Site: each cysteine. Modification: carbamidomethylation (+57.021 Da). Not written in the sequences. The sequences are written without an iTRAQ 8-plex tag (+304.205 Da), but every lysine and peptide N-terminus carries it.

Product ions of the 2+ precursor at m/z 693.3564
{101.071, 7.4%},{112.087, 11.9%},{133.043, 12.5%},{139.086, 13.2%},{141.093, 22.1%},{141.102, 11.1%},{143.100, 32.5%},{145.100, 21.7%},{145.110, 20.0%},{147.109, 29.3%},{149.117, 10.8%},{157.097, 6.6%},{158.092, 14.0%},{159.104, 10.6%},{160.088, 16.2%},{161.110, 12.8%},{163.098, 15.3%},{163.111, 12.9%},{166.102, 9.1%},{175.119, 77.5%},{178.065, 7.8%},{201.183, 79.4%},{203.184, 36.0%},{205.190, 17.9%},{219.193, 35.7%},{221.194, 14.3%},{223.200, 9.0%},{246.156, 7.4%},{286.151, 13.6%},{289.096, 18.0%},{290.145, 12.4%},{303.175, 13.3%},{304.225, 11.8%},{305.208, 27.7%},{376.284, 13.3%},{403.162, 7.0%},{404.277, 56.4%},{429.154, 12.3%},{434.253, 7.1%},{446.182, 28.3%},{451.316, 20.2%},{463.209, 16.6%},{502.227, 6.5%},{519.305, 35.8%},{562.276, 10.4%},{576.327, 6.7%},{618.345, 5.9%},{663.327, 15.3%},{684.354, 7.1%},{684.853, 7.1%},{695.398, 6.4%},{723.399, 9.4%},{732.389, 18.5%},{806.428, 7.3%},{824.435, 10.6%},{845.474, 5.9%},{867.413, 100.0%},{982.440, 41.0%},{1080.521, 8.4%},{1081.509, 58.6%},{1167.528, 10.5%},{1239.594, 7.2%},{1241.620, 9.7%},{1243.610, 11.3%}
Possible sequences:
#1 VDGFTVCQR (prob. 99%)
Precursor error: -6.7 ppm | Backbone bonds with an ion: 8 of 8 | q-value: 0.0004
Fragment assignments:
y7: 867.413
y1: 175.119
b1: 404.277
y8: 982.440
b2: 519.305
y3-NH3: 446.182
y3: 463.209
y5: 663.327
y1-NH3: 158.092
y2-NH3: 286.151
a1: 376.284
y2: 303.175
C(cam) immonium: 133.043
R-NH3 immonium: 112.087
b5: 824.435
y4: 562.276
b4: 723.399
Q immonium: 101.071
b5-H2O: 806.428
p-NH3++: 684.853
p-H2O++: 684.354
b3: 576.327
a4: 695.398

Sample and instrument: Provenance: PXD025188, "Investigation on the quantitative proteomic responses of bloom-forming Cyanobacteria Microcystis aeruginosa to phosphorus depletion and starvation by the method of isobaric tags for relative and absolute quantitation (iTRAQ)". This one is from Microcystis aeruginosa. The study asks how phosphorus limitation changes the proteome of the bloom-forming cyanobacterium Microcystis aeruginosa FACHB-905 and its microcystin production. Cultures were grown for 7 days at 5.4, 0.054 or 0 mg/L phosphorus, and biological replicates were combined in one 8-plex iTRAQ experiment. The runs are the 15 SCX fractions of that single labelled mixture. Sample details: strain: FACHB-905; material: cells; medium: BG-11 with varied phosphorus; time: 7 days; mixed conditions: phosphorus 5.4 mg/L (2 replicates), 0.054 mg/L (3 replicates), 0 mg/L (3 replicates); fraction: SCX fraction 5. Digestion: trypsin. These are HCD spectra acquired on Q Exactive HF.